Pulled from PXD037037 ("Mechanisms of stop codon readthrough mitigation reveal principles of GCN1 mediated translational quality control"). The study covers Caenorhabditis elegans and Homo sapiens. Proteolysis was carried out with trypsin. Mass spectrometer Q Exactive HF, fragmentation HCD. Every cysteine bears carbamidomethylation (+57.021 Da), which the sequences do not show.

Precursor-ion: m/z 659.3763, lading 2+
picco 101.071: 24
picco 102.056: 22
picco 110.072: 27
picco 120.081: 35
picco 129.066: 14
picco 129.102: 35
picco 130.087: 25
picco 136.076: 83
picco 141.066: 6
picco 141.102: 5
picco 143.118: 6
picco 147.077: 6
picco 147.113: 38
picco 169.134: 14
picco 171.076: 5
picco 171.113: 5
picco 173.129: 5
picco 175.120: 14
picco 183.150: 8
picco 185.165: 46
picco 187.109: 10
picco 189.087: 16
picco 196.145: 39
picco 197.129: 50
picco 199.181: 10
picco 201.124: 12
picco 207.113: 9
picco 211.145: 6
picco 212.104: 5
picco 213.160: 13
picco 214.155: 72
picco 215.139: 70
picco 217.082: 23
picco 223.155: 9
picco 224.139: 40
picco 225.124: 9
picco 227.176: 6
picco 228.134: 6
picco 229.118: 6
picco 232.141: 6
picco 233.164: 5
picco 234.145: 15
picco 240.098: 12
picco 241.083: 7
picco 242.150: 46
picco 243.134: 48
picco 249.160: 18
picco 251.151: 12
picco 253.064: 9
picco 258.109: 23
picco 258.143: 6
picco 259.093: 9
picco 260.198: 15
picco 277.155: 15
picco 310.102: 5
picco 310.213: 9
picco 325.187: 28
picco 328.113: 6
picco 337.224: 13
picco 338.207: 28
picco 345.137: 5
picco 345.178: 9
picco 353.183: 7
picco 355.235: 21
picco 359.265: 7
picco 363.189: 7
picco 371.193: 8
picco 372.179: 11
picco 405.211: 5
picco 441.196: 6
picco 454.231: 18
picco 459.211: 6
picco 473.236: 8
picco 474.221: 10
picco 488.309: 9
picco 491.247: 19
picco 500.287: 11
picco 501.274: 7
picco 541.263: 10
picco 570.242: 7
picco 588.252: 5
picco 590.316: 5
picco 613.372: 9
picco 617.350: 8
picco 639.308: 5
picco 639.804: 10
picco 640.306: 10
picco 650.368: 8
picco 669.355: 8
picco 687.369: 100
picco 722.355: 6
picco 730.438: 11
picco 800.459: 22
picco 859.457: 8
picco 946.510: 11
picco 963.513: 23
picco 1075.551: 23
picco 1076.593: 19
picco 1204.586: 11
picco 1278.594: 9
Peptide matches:
  QLIYLPVQESK, 0.99
Chemical formula: C61H100N14O18; Precursor error: +3.1 ppm; Share of listed intensity explained: 60%; Bond coverage: 9 of 10; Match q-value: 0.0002; Protein match: Integrin alpha ina-1 (ina-1, Q03600); Measured neutral mass: 1316.738 Da; Stretches of unproven order: Q1-L2
Peak identities: y6 at 687.369, imm(Y) at 136.076, a2 at 214.155, internal PV at 197.129, b2 at 242.150, b2-H2O at 224.139, y1 at 147.113, y1-H2O at 129.102, internal PVQ at 325.187, b3-NH3 at 338.207, y1-NH3 at 130.087, a1 at 101.071, internal QE at 258.109, y8 at 963.513, internal ES at 217.082, imm(E) at 102.056, y7 at 800.459, b3 at 355.235, y4 at 491.247, y9 at 1076.593, internal PVQE at 454.231, internal IY-CO at 249.160, internal ES-CO at 189.087, y2 at 234.145, internal IY at 277.155, internal PV-CO at 169.134, b3-H2O at 337.224, internal QE-H2O at 240.098, b4-H2O at 500.287, y4-NH3 at 474.221, internal PVQES at 541.263, internal LI-CO at 199.181, b5-H2O at 613.372, internal LPV at 310.213, y3-H2O at 345.178, b2-NH3 at 225.124, y6-H2O at 669.355, precursor-H2O^2 at 650.368, y4-H2O at 473.236, internal LP-CO at 183.150, y3 at 363.189, b4-NH3 at 501.274, internal VQ at 228.134, internal LP at 211.145, internal LI at 227.176, y5 at 590.316
Apparently also in the isolation window: IEESELEEVLK [z=2] - b2 at 243.134, y2 at 260.198, y3 at 359.265, b3 at 372.179, b4 at 459.211, y4 at 488.309, b5 at 588.252, y5 at 617.350, y6 at 730.438, y8 at 946.510, y9 at 1075.551